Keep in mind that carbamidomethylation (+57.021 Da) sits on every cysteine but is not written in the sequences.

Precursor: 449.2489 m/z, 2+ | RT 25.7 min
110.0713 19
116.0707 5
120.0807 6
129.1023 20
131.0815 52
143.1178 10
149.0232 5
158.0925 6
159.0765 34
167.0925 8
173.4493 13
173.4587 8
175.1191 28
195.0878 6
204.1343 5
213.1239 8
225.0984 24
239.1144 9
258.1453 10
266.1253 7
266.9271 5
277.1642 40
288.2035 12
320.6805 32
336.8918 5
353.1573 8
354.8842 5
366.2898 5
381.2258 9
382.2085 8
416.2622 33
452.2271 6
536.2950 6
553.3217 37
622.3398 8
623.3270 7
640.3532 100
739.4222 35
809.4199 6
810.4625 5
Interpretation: SAVSHQLR (confident)
PTMs: none | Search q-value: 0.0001 | Protein match: Transcriptional regulator, ArsR family (arsR, D5RDZ9) | Taxon: Fusobacterium nucleatum | Observed mass: 896.483 Da
What each peak is: y5 640.3532, a2 131.0815, y4^2 277.1642, y4 553.3217, y6 739.4222, b2 159.0765, y3 416.2622, y5^2 320.6805, y1 175.1191, internal SH 225.0984, immonium H 110.0713, y2 288.2035, b3 258.1453, internal SHQ 353.1573, y5-H2O 622.3398, y5-NH3 623.3270, internal HQ 266.1253, y1-NH3 158.0925, internal VSHQ 452.2271, y4-NH3 536.2950, y7 810.4625

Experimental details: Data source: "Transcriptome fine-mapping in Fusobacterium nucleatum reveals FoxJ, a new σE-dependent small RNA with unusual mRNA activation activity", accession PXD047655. The analysed material came from Fusobacterium nucleatum subsp. nucleatum ATCC 23726. Conditions of this sample: strain: ATCC 23726; material: cells; genome: NZ_CP028109.1. The protein sample was treated with trypsin for digestion. Fragmentation: HCD; instrument: Orbitrap Fusion.